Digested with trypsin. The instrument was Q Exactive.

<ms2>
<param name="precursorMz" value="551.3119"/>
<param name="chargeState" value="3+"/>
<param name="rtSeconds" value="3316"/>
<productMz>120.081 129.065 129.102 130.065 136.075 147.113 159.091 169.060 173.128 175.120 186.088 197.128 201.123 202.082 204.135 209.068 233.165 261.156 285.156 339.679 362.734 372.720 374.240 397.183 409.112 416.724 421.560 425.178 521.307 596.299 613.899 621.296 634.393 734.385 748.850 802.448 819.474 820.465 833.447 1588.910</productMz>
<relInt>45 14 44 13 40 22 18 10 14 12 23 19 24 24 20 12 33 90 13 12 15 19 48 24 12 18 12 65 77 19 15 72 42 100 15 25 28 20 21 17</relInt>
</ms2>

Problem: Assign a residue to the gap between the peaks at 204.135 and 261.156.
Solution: Delta = 57.021; match: glycine (G) (residue mass 57.021).

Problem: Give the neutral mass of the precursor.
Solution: Result 1650.914 Da; calc: (m/z − 1.00728) × 3.

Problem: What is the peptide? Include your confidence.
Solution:
- DTAHPVLVGQIFLGGK (99%)

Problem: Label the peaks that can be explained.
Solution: {"120.081": "imm. F", "129.102": "y1-18", "147.113": "y1", "186.088": "internal-GQ", "197.128": "internal-PV", "204.135": "y2", "261.156": "y3", "285.156": "internal-VGQ", "374.240": "y4", "397.183": "a4", "425.178": "b4", "521.307": "y5", "621.296": "b6", "634.393": "y6", "734.385": "b7", "802.448": "y8-17", "819.474": "y8", "833.447": "b8"}

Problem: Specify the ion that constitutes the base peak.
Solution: The annotation at m/z 734.385 is b7, which stands for the first 7 residues (DTAHPVL), charge 1+.

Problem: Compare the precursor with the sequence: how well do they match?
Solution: The calculated value is m/z 551.3104, and the resulting error is +2.7 ppm.

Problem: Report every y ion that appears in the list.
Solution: y1, y2, y3, y4, y5, y6 and y8.